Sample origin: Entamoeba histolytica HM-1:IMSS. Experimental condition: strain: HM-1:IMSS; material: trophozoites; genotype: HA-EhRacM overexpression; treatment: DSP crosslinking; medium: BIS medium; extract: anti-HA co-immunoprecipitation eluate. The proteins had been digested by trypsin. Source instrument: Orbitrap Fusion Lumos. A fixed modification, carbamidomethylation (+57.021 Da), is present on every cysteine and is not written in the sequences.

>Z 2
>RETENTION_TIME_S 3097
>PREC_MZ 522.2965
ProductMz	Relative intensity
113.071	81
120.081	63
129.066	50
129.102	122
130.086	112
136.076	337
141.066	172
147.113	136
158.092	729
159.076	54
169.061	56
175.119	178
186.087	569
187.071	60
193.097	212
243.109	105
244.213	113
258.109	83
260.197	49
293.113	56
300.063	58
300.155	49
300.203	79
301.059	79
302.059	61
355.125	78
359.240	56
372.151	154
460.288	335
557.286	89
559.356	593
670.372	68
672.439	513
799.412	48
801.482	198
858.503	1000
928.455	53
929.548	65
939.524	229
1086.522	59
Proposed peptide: NAGEIVTALR (confidence 99%)
Modified residues: none
Calculated monoisotopic mass: 1042.5771 Da
Backbone bonds with an ion: 8 of 9
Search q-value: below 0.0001
Precursor neutral mass: 1042.578 Da
Fragment ions: [(858.50, "y8"), (158.09, "a2"), (559.36, "y5"), (186.09, "b2"), (672.44, "y6"), (460.29, "y4"), (801.48, "y7"), (175.12, "y1"), (372.15, "b4"), (243.11, "b3"), (258.11, "int. AGE"), (355.13, "b4-NH3"), (929.55, "y9"), (187.07, "int. GE"), (359.24, "y3"), (169.06, "b2-NH3"), (159.08, "int. GE-CO"), (129.07, "int. AG"), (300.16, "int. GEI")]